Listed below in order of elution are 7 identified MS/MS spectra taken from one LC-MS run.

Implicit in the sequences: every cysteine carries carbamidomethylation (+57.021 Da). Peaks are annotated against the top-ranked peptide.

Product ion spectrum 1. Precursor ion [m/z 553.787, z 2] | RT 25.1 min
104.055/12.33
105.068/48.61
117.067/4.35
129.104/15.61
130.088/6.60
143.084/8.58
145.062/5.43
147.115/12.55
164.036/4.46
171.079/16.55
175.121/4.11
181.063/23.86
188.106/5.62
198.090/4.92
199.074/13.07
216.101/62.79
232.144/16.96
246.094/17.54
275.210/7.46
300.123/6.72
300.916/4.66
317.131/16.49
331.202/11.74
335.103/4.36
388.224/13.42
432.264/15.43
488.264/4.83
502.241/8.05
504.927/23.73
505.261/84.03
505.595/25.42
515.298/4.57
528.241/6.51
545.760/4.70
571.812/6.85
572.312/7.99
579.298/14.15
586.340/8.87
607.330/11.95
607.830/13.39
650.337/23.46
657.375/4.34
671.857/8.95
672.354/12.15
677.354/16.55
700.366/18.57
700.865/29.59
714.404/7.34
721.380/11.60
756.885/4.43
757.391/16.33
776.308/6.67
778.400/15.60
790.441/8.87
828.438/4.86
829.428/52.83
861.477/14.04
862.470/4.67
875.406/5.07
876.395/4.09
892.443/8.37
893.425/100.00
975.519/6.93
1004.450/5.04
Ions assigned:
147.12 → y1
275.21 → y2
677.35 → y6
790.44 → y7
861.48 → y8
975.52 → y9
488.26 → y9^2
246.09 → b2
317.13 → b3
129.10 → y1-18
130.09 → y1-17
104.06 → imm M
Peptide: MNALAESDKK
Match confidence: 90%
Explained intensity: 14%; Source protein: Small ribosomal subunit protein uS19 (rpsS, A0AAW9K890); Order not fixed by the main ion series: A5-D8
Probably mixed in: SQNGAAM(+15.99)SIGR/2 at m/z 554.27, with y1 175.12, b2 216.10, y2 232.14, y4 432.26, y5 579.30, y6 650.34, y8 778.40, b9 876.40, y9 892.44

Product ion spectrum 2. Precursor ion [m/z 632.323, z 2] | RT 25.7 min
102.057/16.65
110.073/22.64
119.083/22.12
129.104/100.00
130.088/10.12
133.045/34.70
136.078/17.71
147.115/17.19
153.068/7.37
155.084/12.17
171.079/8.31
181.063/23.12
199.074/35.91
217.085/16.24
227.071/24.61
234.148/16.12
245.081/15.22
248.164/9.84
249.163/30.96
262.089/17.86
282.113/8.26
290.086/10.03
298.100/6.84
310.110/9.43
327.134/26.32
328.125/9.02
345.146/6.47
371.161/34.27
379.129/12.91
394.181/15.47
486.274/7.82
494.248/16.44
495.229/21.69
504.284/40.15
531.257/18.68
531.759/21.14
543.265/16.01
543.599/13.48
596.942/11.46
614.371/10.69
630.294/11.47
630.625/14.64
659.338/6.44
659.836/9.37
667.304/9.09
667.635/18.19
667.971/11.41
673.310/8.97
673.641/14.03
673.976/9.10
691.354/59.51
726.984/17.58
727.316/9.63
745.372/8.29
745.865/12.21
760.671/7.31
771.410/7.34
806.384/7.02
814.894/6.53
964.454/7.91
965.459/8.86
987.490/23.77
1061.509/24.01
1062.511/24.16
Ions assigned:
147.12 → y1
248.16 → y2
771.41 → y7
987.49 → y9
494.25 → y9^2
630.29 → b5
129.10 → y1-18
130.09 → y1-17
249.16 → a2
102.06 → imm E
110.07 → imm H
136.08 → imm Y
Peptide: YISEHSEAVTK
Match confidence: 99%
Explained intensity: 26%; Source protein: MurR/RpiR family transcriptional regulator (RAK27_07065, A0AAW9K598); Order not fixed by the main ion series: Y1-I2, S3-E4, S6-V9

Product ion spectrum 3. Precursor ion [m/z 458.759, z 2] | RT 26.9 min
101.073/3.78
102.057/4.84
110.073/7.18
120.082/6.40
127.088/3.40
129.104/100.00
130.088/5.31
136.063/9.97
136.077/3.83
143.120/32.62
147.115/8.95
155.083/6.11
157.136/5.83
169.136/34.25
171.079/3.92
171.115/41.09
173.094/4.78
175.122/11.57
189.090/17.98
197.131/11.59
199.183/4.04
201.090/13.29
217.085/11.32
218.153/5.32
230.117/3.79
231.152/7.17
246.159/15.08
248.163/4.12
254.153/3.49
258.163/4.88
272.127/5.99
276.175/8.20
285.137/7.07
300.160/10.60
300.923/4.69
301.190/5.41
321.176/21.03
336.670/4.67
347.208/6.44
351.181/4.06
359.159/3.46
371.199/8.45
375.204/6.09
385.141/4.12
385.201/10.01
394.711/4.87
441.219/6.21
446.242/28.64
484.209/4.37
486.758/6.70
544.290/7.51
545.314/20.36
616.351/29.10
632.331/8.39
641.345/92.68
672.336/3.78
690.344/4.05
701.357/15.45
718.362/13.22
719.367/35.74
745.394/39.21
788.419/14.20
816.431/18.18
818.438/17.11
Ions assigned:
175.12 → y1
246.16 → y2
375.20 → y3
446.24 → y4
545.31 → y5
616.35 → y6
745.39 → y7
816.43 → y8
171.12 → b2
300.16 → b3
371.20 → b4
143.12 → a2
272.13 → int. AEA
102.06 → imm E
Peptide: VAEAVAEAR with an M+1 precursor
Match confidence: 90%
Close rivals: KFPGNPTR 5%
Different peptides fit this precursor.
Explained intensity: 31%; Order not fixed by the main ion series: none

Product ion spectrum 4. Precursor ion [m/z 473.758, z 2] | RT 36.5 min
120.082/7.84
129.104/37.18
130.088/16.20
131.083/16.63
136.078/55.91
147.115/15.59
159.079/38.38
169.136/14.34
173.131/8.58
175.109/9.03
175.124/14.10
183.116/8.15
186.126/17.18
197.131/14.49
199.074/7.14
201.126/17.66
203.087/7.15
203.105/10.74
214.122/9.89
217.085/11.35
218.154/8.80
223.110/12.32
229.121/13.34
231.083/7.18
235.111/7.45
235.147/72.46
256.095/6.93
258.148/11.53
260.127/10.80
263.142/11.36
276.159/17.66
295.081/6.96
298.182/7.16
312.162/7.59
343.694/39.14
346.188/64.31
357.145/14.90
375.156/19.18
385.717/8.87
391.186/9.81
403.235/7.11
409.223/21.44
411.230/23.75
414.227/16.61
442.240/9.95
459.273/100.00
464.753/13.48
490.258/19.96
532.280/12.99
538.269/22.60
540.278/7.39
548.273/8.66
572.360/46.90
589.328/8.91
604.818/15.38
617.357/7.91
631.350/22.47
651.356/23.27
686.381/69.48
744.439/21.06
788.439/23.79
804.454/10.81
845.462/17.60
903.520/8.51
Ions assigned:
346.19 → y3
459.27 → y4
572.36 → y5
788.44 → y7
845.46 → y8
159.08 → b2
260.13 → b3
375.16 → b4
385.72 → y7-18^2
414.23 → y8-18^2
357.15 → b4-18
131.08 → a2
464.75 → p-18^2
Peptide: TGTDILGNR
Match confidence: 99%
Explained intensity: 32%; Source protein: Protein RecA (recA, A0AAW9JZW8); Order not fixed by the main ion series: G7-R9

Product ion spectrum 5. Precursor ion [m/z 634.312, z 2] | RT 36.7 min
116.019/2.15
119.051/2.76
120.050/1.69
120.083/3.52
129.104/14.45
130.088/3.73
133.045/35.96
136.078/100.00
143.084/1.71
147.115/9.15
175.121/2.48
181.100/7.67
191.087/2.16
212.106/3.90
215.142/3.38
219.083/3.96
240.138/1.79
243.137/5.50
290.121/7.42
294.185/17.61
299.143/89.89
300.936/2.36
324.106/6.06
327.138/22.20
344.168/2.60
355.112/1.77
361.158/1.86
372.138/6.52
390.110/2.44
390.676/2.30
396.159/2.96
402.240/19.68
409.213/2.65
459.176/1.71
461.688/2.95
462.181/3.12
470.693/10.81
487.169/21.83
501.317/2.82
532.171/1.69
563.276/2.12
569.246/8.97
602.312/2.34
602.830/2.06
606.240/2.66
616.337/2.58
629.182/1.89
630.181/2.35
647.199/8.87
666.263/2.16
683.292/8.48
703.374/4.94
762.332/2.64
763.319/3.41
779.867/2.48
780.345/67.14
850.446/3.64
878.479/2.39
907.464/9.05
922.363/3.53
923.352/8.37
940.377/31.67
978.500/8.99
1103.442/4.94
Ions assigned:
147.12 → y1
402.24 → y4
501.32 → y5
616.34 → y6
703.37 → y7
850.45 → y8
907.46 → y9
978.50 → y10
563.28 → y11^2
143.08 → b2
290.12 → b3
361.16 → b4
129.10 → y1-18
130.09 → y1-17
602.31 → p-64^2
120.08 → imm F
Peptide: AAM(+15.99)AGFSDVPGTK
Match confidence: 90%
Explained intensity: 15%; Source protein: Threonine synthase (thrC, A0AAW9K2K4); Order not fixed by the main ion series: P10-T12
Probably mixed in: YYCPNCDFK/2 at m/z 633.76, with y2 294.19, b2 327.14, y3 409.21, b3 487.17, y4 569.25, y5 683.29, y6 780.35, y7 940.38, y8 1103.44

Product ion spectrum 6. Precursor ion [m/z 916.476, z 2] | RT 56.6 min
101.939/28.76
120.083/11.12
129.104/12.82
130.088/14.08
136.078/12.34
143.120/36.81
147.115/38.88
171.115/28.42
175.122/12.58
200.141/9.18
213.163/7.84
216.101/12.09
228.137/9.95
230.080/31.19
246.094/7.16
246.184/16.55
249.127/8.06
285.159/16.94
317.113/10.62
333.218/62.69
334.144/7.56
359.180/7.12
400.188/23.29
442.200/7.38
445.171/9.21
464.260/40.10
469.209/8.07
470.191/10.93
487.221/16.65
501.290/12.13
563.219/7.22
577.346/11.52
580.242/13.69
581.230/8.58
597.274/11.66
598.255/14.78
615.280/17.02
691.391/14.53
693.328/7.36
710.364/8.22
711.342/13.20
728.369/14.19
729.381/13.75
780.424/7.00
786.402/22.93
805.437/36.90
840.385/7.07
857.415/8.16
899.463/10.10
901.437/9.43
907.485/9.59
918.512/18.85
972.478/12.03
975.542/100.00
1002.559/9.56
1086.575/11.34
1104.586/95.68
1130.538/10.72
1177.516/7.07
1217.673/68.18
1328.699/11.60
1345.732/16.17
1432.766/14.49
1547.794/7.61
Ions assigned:
147.12 → y1
246.18 → y2
333.22 → y3
464.26 → y4
577.35 → y5
691.39 → y6
805.44 → y7
918.51 → y8
975.54 → y9
1104.59 → y10
1217.67 → y11
1345.73 → y12
1432.77 → y13
1547.79 → y14
171.12 → b2
285.16 → b3
400.19 → b4
487.22 → b5
615.28 → b6
728.37 → b7
857.42 → b8
129.10 → y1-18
130.09 → y1-17
1086.58 → y10-18
1328.70 → y12-17
469.21 → b5-18
470.19 → b5-17
597.27 → b6-18
598.26 → b6-17
711.34 → b7-17
840.39 → b8-17
143.12 → a2
200.14 → int. LN-28
216.10 → int. SQ
228.14 → int. LN
230.08 → int. ND
317.11 → int. NDS
359.18 → int. NLM
445.17 → int. NDSQ
Peptide: GLNDSQLEGLNNLMSVK
Match confidence: 99%
Explained intensity: 77%; Source protein: Tyrosine-protein phosphatase (RAK27_10995, A0AAW9K7F6); Order not fixed by the main ion series: G1-L2

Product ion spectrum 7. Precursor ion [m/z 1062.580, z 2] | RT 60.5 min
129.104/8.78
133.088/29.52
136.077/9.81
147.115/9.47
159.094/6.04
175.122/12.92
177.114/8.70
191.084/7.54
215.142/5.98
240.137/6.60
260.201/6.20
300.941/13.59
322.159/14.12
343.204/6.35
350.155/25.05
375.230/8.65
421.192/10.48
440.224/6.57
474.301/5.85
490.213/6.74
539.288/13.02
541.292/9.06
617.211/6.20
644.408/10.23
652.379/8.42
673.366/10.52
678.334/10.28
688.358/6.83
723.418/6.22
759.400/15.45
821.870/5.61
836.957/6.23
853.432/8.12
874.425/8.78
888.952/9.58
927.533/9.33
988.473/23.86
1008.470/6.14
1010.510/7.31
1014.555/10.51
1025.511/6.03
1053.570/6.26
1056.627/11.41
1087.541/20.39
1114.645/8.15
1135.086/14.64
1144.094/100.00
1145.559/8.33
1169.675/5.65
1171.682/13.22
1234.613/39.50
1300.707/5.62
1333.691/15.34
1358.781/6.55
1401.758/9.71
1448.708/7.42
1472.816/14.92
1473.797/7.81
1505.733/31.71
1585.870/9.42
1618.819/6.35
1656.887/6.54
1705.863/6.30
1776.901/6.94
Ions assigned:
147.12 → y1
678.33 → y8
1114.65 → y12
1300.71 → y14
1401.76 → y15
1585.87 → y17
240.14 → b2
440.22 → b4
539.29 → b5
652.38 → b6
723.42 → b7
129.10 → y1-18
1053.57 → p-18^2
Peptide: (-17.03)-QKEAVIATEGPLLIMAGAGSGK
Match confidence: 90%
Explained intensity: 14%; Source protein: ATP-dependent DNA helicase (pcrA, A0AAW9K382); Order not fixed by the main ion series: Q1-K2, E3-A4, E9-G10, P11-I14, M15-G21
Probably mixed in: YWASLGDVFVNDAFGTAHR/2 at m/z 1063.52, with y1 175.12, b2 350.16, b3 421.19, y5 541.29, y6 688.36, y7 759.40, y8 874.43, y9 988.47, y10 1087.54, y11 1234.61, y13 1448.71, y14 1505.73, y15 1618.82

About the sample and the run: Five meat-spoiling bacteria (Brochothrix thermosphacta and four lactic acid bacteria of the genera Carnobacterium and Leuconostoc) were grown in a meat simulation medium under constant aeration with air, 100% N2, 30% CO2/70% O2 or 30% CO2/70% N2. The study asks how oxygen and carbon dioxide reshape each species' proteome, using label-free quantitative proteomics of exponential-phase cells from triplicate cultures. Proteins were subjected to digestion with trypsin. Instrument: Q Exactive HF-X; fragmentation: HCD.